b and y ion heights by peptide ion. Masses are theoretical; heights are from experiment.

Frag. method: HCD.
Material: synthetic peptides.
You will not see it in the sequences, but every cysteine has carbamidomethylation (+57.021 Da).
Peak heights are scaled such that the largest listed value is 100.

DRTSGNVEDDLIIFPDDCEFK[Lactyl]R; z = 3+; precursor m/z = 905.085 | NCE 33
175.119 (12) = y_1
272.135 (1) = b_2
365.678 (2) = b_7++
375.235 (5) = y_2
430.199 (6) = b_8++
460.215 (2) = b_4
487.712 (4) = b_9++
517.237 (2) = b_5
522.303 (11) = y_3
545.226 (17) = b_10++
601.768 (11) = b_11++
631.279 (9) = b_6
651.346 (5) = y_4
658.310 (3) = b_12++
730.348 (18) = b_7
859.390 (9) = b_8
926.404 (1) = y_6
974.417 (15) = b_9
1089.444 (100) = b_10
1202.528 (93) = b_11
1315.612 (62) = b_12
1428.697 (19) = b_13
1575.765 (9) = b_14

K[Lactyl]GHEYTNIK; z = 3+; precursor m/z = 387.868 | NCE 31
147.113 (100) = y_1
198.106 (38) = b_3++
258.145 (4) = b_2
260.197 (24) = y_2
344.158 (17) = b_5++
374.240 (28) = y_3
394.682 (6) = b_6++
395.204 (37) = b_3
451.704 (7) = b_7++
452.730 (10) = y_7++
475.287 (53) = y_4
481.241 (50) = y_8++
508.246 (2) = b_8++
524.246 (52) = b_4
638.351 (11) = y_5
687.310 (15) = b_5
767.393 (19) = y_6
788.357 (8) = b_6
902.400 (2) = b_7

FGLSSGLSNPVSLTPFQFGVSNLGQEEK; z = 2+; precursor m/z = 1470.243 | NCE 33
147.113 (6) = y_1
205.097 (5) = b_2
276.155 (9) = y_2
318.181 (7) = b_3
405.198 (9) = y_3
405.213 (5) = b_4
492.245 (5) = b_5
533.257 (8) = y_4
549.267 (7) = b_6
590.278 (60) = y_5
662.351 (12) = b_7
703.362 (31) = y_6
749.383 (12) = b_8
817.405 (32) = y_7
863.426 (17) = b_9
904.437 (83) = y_8
960.479 (6) = b_10
990.507 (13) = y_18++
1003.505 (13) = y_9
1059.547 (7) = b_11
1060.527 (64) = y_10
1146.579 (3) = b_12
1207.595 (44) = y_11
1335.654 (14) = y_12
1360.711 (4) = b_14
1482.722 (11) = y_13
1579.775 (100) = y_14
1680.823 (40) = y_15
1793.907 (5) = y_16
1880.939 (15) = y_17

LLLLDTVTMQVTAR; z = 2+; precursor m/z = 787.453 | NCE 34
175.119 (54) = y_1
227.175 (100) = b_2
246.156 (5) = y_2
340.259 (22) = b_3
347.204 (8) = y_3
705.371 (6) = y_6
806.419 (40) = y_7
905.487 (17) = y_8
1006.535 (20) = y_9
1121.562 (25) = y_10
1234.646 (15) = y_11
1347.730 (9) = y_12

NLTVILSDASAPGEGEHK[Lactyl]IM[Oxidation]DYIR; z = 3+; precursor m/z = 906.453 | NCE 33
175.119 (9) = y_1
228.134 (2) = b_2
288.203 (3) = y_2
329.182 (2) = b_3
428.250 (77) = b_4
541.334 (10) = b_5
741.451 (4) = b_7
988.955 (100) = y_17++
1089.013 (60) = y_19++
1145.555 (28) = y_20++
1239.658 (4) = b_13
1292.630 (6) = y_9